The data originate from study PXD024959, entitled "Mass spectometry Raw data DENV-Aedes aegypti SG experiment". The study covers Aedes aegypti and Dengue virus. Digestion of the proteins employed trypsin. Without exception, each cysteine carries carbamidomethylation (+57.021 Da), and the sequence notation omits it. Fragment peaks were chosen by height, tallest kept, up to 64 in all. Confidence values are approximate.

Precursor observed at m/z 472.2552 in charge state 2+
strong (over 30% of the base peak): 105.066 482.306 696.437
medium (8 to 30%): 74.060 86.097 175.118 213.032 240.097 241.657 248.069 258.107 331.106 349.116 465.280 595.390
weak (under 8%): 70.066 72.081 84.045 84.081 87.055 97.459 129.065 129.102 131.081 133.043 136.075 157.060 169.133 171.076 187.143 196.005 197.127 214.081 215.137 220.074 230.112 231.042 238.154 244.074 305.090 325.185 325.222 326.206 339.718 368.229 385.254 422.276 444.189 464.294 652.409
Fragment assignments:
| m/z | ion |
|---|---|
| 175.118 | y1 |
| 385.254 | y3 |
| 482.306 | y4 |
| 241.657 | y4^2 |
| 595.390 | y5 |
| 696.437 | y6 |
| 248.069 | b2 |
| 349.116 | b3 |
| 368.229 | y3-NH3 |
| 464.294 | y4-H2O |
| 465.280 | y4-NH3 |
| 339.718 | y6-H2O^2 |
| 331.106 | b3-H2O |
| 444.189 | b4-H2O |
| 220.074 | a2 |
| 187.143 | int(TL-CO) |
| 197.127 | int(TL-H2O) |
| 215.137 | int(TL) |
| 70.066 | imm(P) |
| 74.060 | imm(T) |
| 86.097 | imm(L/I) |
| 133.043 | imm(C(cam)) |
First choice: SCTLPPLR
ID confidence: confident
Modifications: only the fixed ones
Intensity explained: 67%
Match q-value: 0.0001
Residues the ladder does not order: S1-C2, P6-L7